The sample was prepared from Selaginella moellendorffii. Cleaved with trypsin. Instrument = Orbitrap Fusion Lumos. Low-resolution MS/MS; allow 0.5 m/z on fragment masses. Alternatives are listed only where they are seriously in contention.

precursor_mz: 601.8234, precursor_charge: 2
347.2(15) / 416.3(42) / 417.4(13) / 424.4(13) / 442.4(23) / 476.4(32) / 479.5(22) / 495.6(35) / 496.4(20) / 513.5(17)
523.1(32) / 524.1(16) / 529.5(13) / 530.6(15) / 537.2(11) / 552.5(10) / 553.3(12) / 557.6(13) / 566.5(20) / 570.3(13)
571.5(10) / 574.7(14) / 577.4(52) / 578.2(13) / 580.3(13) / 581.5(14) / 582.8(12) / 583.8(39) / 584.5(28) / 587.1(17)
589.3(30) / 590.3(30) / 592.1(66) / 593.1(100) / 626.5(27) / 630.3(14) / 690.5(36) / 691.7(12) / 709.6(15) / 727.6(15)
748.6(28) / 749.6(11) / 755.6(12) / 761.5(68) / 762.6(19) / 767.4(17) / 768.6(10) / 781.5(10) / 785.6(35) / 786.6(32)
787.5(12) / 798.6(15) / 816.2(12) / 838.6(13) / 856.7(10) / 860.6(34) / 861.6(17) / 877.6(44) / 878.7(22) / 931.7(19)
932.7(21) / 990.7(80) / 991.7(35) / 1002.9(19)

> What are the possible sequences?
SIAAVAITEGDR (prob. 99%)

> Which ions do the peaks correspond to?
{"347.2": "y3", "424.4": "b5-H2O", "442.4": "b5", "476.4": "y4", "513.5": "b6", "577.4": "y5", "578.2": "y5 isotope", "593.1": "precursor-H2O++", "626.5": "b7", "690.5": "y6", "691.7": "y6 isotope", "709.6": "b8-H2O", "727.6": "b8", "761.5": "y7", "762.6": "y7 isotope", "838.6": "b9-H2O", "856.7": "b9", "860.6": "y8", "861.6": "y8 isotope", "931.7": "y9"}

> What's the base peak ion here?
Identity of m/z 593.1: precursor-H2O++ - the whole peptide after loss of water.

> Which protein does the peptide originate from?
SLC26A/SulP transporter domain-containing protein (SELMODRAFT_228503, D8S3I3), residues 75 to 86.

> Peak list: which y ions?
y3, y4, y5, y6, y7, y8 and y9.